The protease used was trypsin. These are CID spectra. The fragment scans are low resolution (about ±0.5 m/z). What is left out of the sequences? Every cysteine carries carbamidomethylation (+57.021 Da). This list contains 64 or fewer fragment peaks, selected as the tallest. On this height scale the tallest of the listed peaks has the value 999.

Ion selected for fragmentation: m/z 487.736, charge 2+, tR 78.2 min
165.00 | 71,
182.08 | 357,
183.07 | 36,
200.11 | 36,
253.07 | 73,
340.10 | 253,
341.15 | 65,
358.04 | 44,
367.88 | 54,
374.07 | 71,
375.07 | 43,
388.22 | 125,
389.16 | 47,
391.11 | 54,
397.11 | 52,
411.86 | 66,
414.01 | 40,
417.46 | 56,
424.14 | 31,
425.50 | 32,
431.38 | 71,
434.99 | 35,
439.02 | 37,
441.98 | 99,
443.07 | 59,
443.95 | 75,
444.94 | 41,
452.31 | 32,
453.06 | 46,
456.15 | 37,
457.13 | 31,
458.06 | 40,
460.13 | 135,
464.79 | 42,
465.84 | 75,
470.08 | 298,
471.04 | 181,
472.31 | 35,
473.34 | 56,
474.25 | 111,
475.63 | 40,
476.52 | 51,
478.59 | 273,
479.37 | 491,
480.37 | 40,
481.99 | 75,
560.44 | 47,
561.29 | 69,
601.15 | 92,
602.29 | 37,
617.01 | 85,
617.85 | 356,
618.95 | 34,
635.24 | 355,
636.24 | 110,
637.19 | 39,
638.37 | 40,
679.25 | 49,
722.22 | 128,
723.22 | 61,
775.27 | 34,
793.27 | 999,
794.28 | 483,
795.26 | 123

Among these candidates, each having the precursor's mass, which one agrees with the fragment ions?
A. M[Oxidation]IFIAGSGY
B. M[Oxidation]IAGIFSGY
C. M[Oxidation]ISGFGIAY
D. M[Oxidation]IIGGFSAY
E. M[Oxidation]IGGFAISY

(D)
The b and y ion matches total 2 for A, 4 for B, 4 for C, 9 for D and 4 for E.

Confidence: near certain
Interpreted peaks: 793.27 [b8], 794.28 [b8 isotope], 182.08 [y1], 635.24 [b6], 470.08 [b5-H2O], 478.59 [prec-H2O++], 340.10 [y3], 460.13 [a5], 722.22 [b7], 636.24 [b6 isotope], 601.15 [y6], 253.07 [y2], 374.07 [b3], 723.22 [b7 isotope], 602.29 [y6 isotope], 775.27 [b8-H2O]